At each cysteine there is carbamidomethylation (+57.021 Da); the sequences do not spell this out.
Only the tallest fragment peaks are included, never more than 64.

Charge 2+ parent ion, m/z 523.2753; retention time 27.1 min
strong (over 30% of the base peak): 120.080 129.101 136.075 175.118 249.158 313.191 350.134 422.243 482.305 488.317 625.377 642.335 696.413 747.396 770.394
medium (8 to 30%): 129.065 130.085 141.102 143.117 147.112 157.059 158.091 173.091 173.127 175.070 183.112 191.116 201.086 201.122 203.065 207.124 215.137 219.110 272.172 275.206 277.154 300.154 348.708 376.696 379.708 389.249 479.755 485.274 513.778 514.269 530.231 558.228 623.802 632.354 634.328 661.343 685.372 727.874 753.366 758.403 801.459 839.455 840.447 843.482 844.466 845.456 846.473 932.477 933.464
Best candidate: SDFAHVTLR (99%)
PTMs: none
Calculated monoisotopic mass: 1044.5352 Da
Error: +0.8 ppm
Backbone bonds with an ion: 7 of 8
Taxon: Caenorhabditis elegans
Residues whose order the peaks leave open: T7-L8
Fragment ions: 175.118 y1, 389.249 y3, 488.317 y4, 625.377 y5, 313.191 y5^2, 696.413 y6, 348.708 y6^2, 843.482 y7, 422.243 y7^2, 479.755 y8^2, 203.065 b2, 350.134 b3, 558.228 b5, 158.091 y1-NH3, 175.070 a2, 530.231 a5, 514.269 precursor-H2O^2, 173.127 internal-VT-CO, 183.112 internal-VT-H2O, 191.116 internal-FA-CO, 201.122 internal-VT, 215.137 internal-TL, 219.110 internal-FA, 120.080 immonium F

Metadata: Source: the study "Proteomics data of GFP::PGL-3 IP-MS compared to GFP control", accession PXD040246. Organism of origin: Caenorhabditis elegans. Conditions of this sample: material: embryos; treatment: heat stress (26 °C); extract: GFP-Trap immunoprecipitation. Digestion was done with trypsin. Fragmentation was carried out by HCD, with Orbitrap Exploris 480 as the instrument.